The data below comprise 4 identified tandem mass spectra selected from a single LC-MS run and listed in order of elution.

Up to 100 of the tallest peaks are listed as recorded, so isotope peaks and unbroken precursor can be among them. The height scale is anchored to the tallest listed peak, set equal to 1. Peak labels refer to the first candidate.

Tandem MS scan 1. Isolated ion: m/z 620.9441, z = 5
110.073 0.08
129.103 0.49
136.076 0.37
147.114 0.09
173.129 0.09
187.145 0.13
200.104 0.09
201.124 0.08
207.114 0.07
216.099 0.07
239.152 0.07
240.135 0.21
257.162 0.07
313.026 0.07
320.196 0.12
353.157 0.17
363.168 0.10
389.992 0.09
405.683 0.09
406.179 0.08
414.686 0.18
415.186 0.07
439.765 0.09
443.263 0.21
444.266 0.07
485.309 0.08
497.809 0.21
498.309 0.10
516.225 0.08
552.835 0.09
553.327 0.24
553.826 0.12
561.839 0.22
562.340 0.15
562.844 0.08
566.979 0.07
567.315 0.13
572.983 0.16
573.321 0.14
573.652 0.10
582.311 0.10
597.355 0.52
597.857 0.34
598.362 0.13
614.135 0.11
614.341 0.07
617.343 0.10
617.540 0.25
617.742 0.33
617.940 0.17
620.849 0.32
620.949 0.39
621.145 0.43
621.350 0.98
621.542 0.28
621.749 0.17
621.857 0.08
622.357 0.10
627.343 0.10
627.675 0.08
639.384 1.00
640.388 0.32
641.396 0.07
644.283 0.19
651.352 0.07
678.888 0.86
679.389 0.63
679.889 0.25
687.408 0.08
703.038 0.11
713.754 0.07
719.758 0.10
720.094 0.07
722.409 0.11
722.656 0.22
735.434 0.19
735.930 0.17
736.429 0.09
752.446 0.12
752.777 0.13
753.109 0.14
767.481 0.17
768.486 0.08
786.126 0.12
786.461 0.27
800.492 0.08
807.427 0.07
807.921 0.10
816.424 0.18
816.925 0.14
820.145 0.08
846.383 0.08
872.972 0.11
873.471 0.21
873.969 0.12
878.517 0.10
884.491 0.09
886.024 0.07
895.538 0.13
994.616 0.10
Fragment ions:
y6+: 639.384
precursor^5 2nd isotope: 621.350
y12++: 678.888
y12++ isotope: 679.389
y11++: 597.355
y1-H2O+: 129.103
precursor^5 isotope: 621.145
precursor^5: 620.949
imm. Y: 136.076
y11++ isotope: 597.857
precursor-NH3^5 isotope: 617.742
y6+ isotope: 640.388
y21+++ isotope: 786.461
precursor-NH3^5: 617.540
y12++ 2nd isotope: 679.889
y10-NH3++: 553.327
y10++: 561.839
b15++ isotope: 873.471
y9++: 497.809
b5+: 644.283
y13++: 735.434
b7-H2O++: 414.686
b14++: 816.424
y7+: 767.481
b3+: 353.157
precursor-NH3^5 2nd isotope: 617.940
y13++ isotope: 735.930
y10++ isotope: 562.340
b14++ isotope: 816.925
y20+++ 2nd isotope: 753.109
y20+++ isotope: 752.777
y8+: 895.538
y11++ 2nd isotope: 598.362
b15++ 2nd isotope: 873.969
y10-NH3++ isotope: 553.826
y20+++: 752.446
y6++: 320.196
y21+++: 786.126
b15++: 872.972
b18+++: 703.038
y9+: 994.616
b14-NH3++: 807.921
b15+++: 582.311
y8-NH3+: 878.517
internal-YAQ: 363.168
precursor-H2O^5: 617.343
y9++ isotope: 498.309
y1+: 147.114
y13++ 2nd isotope: 736.429
internal-TV-CO: 173.129
internal-AQ: 200.104
y8-NH3++: 439.765
imm. H: 110.073
internal-TV: 201.124
b7+: 846.383
b4+: 516.225
y7+ isotope: 768.486
y4+: 485.309
y10++ 2nd isotope: 562.844
y6+ 2nd isotope: 641.396
y2-H2O+: 257.162
b7-H2O++ isotope: 415.186
b14-H2O++: 807.427
y16++: 886.024
b2+: 216.099
Peptide matches:
#1 TNHYQTTVEKKSLTIYAQVQKPGPLQK - 99%
Elemental formula: C139H226N38O42 | Precursor error: +4.0 ppm | Intensity explained: 77% | Backbone bonds with an ion: 17 of 26 | Source protein: Signaling lymphocytic activation molecule (SLAMF1, Q13291)

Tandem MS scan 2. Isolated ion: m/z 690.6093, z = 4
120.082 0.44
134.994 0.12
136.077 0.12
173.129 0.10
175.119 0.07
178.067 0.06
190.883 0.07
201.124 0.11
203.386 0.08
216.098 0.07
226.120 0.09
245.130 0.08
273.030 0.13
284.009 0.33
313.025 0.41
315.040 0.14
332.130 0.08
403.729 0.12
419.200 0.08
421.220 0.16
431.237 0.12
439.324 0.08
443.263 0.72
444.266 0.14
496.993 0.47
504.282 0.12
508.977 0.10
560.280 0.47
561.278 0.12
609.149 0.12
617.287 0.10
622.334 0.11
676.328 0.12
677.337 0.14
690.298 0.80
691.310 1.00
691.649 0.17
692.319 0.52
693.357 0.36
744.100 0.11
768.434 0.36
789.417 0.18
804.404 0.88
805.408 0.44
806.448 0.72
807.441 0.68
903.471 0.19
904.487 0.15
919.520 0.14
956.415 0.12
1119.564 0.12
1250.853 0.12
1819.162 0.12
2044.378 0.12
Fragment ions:
y6+: 804.404
b8+: 806.448
y4+: 560.280
imm. F: 120.082
y6+ isotope: 805.408
b7+: 693.357
y7+: 903.471
b8-NH3+: 789.417
b9+: 919.520
b7-NH3+ isotope: 677.337
b7-NH3+: 676.328
y4+ isotope: 561.278
y3+: 431.237
y1+: 175.119
Peptide matches:
#1 NPPLAEALLSGSLETFSQVLMEQQR picked at isotope +1 - 85%
Elemental formula: C120H196N32O40S | Intensity explained: 34% | Backbone bonds with an ion: 8 of 24 | Source protein: Protein DDI1 homolog 1 (DDI1, Q8WTU0)

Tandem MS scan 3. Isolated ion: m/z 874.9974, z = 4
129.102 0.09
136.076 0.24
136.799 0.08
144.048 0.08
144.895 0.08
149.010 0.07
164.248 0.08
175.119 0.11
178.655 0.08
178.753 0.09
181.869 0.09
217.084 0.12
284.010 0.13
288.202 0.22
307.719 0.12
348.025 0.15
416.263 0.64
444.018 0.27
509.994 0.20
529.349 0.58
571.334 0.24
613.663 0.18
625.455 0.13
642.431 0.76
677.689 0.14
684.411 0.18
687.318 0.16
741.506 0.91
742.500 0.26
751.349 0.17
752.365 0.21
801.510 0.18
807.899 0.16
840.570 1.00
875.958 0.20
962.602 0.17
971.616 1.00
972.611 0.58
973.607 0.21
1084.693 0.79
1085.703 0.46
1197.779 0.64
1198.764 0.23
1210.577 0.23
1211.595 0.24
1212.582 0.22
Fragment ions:
y8+: 971.616
y7+: 840.570
y6+: 741.506
y9+: 1084.693
y5+: 642.431
y3+: 416.263
y10+: 1197.779
y4+: 529.349
y8+ isotope: 972.611
y9+ isotope: 1085.703
imm. Y: 136.076
y2+: 288.202
b11+: 1212.582
b14++: 752.365
y8+ 2nd isotope: 973.607
b2+: 217.084
y1+: 175.119
Peptide matches:
#1 TDPSETKPWAVYAGLLGGVIMILIMVVILQLR - 90%
Elemental formula: C163H270N38O42S2 | Precursor error: +0.1 ppm | Intensity explained: 66% | Backbone bonds with an ion: 13 of 31 | Source protein: Signaling lymphocytic activation molecule (SLAMF1, Q13291)

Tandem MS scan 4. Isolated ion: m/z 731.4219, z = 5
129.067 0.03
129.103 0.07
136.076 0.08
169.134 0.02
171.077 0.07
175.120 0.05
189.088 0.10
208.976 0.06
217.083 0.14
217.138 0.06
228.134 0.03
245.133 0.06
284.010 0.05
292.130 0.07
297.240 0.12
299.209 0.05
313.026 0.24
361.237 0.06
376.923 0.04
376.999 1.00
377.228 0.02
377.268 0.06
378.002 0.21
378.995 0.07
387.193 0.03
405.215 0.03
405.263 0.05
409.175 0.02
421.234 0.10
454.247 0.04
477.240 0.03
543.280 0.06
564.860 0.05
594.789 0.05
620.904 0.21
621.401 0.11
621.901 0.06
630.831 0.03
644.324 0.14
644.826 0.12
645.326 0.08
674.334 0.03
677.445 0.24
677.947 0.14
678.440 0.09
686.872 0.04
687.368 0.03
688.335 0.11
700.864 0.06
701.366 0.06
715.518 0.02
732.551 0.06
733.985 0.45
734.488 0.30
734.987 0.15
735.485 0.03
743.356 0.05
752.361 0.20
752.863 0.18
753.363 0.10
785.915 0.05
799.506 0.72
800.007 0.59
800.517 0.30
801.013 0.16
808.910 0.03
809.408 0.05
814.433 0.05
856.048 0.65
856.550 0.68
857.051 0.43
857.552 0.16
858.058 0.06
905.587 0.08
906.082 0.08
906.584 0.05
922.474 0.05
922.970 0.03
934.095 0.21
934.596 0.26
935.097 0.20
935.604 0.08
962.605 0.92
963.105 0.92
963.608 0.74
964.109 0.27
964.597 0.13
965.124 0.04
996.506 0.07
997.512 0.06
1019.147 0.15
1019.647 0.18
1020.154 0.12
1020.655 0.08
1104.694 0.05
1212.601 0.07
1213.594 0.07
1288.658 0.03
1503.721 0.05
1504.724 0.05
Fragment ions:
y17++ isotope: 963.105
y17++: 962.605
y17++ 2nd isotope: 963.608
y13++: 799.506
y14++ isotope: 856.550
y14++: 856.048
y13++ isotope: 800.007
y12++: 733.985
y14++ 2nd isotope: 857.051
y12++ isotope: 734.488
y17++ 3rd isotope: 964.109
y16++ isotope: 934.596
y11++: 677.445
y10++: 620.904
y16++: 934.095
b14++: 752.361
y16++ 2nd isotope: 935.097
y18++ isotope: 1019.647
b14++ isotope: 752.863
y14++ 3rd isotope: 857.552
y12++ 2nd isotope: 734.987
y18++: 1019.147
y11++ isotope: 677.947
b2+: 217.083
y18++ 2nd isotope: 1020.154
y10++ isotope: 621.401
b12++: 688.335
a2+: 189.088
b14++ 2nd isotope: 753.363
y18++ 3rd isotope: 1020.655
y16++ 3rd isotope: 935.604
imm. Y: 136.076
y15++ isotope: 906.082
y15++: 905.587
internal-YAG: 292.130
b11+: 1212.601
internal-IM-CO: 217.138
internal-PSETK: 543.280
y10++ 2nd isotope: 621.901
internal-IM: 245.133
b14+: 1503.721
y15++ 2nd isotope: 906.584
b14+ isotope: 1504.724
b14-H2O++: 743.356
y1+: 175.120
b15++ isotope: 809.408
b18++: 922.474
internal-PWAV: 454.247
internal-LGG: 228.134
b15++: 808.910
y12++ 3rd isotope: 735.485
internal-AG: 129.067
internal-AVYA: 405.215
b18++ isotope: 922.970
Peptide matches:
#1 TDPSETKPWAVYAGLLGGVIMILIMVVILQLRR - 99%
Elemental formula: C169H282N42O43S2 | Precursor error: +3.2 ppm | Intensity explained: 72% | Backbone bonds with an ion: 14 of 32 | Source protein: Signaling lymphocytic activation molecule (SLAMF1, Q13291)

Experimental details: The sample under study is from Homo sapiens. Cleavage enzyme: trypsin. Tandem mass spectra were obtained by HCD.